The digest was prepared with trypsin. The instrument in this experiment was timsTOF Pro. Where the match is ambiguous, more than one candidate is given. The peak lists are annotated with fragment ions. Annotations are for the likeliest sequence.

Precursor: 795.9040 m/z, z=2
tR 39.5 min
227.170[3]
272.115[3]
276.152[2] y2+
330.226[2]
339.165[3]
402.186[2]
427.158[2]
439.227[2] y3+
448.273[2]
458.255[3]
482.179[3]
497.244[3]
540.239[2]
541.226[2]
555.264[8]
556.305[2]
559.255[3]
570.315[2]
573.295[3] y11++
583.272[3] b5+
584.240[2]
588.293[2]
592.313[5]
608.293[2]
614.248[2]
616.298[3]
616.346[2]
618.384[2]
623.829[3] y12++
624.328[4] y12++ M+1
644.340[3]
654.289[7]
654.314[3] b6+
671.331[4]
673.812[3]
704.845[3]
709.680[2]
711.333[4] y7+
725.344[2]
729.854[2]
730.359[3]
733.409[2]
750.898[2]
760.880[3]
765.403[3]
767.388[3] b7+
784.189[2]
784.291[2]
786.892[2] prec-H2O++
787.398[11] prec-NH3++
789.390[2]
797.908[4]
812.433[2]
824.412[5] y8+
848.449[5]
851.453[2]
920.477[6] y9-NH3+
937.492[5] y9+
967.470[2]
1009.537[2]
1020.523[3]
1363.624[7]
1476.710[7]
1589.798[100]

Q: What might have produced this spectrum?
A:
1. AIC[Carbamidomethyl]THAILSGGAYEK | 99%

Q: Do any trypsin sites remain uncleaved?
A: Missed sites: 0.

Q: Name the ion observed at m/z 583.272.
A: For m/z 583.272, the assignment is b5+: the first 5 residues (AICTH), charge 1+.